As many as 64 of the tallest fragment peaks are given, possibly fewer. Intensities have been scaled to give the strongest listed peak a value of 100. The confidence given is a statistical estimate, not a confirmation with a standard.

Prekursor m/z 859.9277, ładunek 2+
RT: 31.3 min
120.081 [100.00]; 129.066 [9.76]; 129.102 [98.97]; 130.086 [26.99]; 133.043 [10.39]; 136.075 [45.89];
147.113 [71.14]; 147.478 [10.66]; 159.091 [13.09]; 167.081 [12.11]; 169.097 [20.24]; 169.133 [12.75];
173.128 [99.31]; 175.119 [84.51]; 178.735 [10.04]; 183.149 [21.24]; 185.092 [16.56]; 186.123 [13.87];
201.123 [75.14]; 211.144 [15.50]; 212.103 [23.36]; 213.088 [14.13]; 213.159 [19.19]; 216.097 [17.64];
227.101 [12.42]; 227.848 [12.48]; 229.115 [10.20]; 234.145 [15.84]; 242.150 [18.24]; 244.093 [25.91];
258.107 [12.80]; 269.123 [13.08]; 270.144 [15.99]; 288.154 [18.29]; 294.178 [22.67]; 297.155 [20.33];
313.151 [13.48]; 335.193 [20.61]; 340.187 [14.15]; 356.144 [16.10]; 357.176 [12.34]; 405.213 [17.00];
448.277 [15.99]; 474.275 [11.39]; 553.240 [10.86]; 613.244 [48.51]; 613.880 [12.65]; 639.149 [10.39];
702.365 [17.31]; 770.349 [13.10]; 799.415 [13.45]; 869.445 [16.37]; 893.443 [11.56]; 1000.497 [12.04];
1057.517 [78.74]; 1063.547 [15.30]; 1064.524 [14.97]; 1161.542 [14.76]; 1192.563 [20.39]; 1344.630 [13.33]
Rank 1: SLSSSSIGSNSTYLTSK
Confidence: almost certain
Modified residues: none
Matched intensity: 42%
Bond coverage: 9 of 16
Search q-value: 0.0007
Source protein: Adhesion G-protein coupled receptor G6 (ADGRG6, Q86SQ4)
Organism: Homo sapiens
Precursor neutral mass: 1717.841 Da
Identified fragments: 129.102 (y1-H2O); 130.086 (y1-NH3); 136.075 (Imm-Y); 147.113 (y1); 173.128 (a2); 201.123 (b2); 234.145 (y2); 270.144 (b3-H2O); 288.154 (b3); 335.193 (y3); 357.176 (b4-H2O); 448.277 (y4); 799.415 (y7); 1000.497 (y9); 1057.517 (y10)

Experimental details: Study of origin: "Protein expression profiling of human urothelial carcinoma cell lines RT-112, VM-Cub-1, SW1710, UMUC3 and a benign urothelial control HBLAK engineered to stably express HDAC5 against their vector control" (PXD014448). The sample was obtained from Homo sapiens. Recorded for this sample: strain: RT-112; material: cultured cells; genotype: empty vector control; health: urothelial carcinoma; medium: DMEM GlutaMAX with 10% fetal calf serum. Digestion was done with trypsin. Spectra from Q Exactive, fragmentation method HCD.